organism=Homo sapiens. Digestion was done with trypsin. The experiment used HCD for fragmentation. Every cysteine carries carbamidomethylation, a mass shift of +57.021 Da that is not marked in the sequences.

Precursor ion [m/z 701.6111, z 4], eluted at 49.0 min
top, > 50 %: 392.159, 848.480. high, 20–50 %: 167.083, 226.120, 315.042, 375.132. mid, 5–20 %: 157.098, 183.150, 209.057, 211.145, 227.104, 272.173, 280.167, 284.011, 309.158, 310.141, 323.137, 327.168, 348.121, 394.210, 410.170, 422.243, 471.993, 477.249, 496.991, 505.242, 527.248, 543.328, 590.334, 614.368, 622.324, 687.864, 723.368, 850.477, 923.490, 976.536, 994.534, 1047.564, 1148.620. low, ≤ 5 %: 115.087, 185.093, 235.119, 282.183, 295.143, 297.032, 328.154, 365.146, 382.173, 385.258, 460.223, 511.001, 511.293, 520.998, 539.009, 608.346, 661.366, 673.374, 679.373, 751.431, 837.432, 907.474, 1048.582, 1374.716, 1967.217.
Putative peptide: (-17.03)-QNPSLPAPQTLAGGNPETAQPHAGTLPR
Est. probability: 0.90
PTMs: cyclisation to pyroglutamate on the N-terminus; Chemical formula: C121H191N37O40; Mass error: +3.7 ppm; Backbone bonds with an ion: 13 of 27; Organism: Homo sapiens; Measured neutral mass: 2802.415 Da
Matched peaks: [(272.173, "y2"), (385.258, "y3"), (543.328, "y5"), (614.368, "y6"), (751.431, "y7"), (848.480, "y8"), (976.536, "y9"), (1047.564, "y10"), (1148.620, "y11"), (1374.716, "y13"), (687.864, "y13²⁺"), (837.432, "y17²⁺"), (323.137, "b3"), (410.170, "b4"), (209.057, "b2-NH3"), (392.159, "b4-H2O"), (505.242, "b5-H2O"), (295.143, "a3"), (382.173, "a4"), (157.098, "internal PS-CO"), (167.083, "internal PS-H2O"), (183.150, "internal LP-CO"), (185.093, "internal PS"), (211.145, "internal LP"), (226.120, "internal PQ"), (227.104, "internal PE"), (235.119, "internal PH"), (282.183, "internal LPA"), (309.158, "internal PQT-H2O"), (310.141, "internal PET-H2O"), (327.168, "internal PQT"), (328.154, "internal PET"), (394.210, "internal PAPQ"), (511.293, "internal PQTLA"), (527.248, "internal PETAQ"), (608.346, "internal PAPQTL")]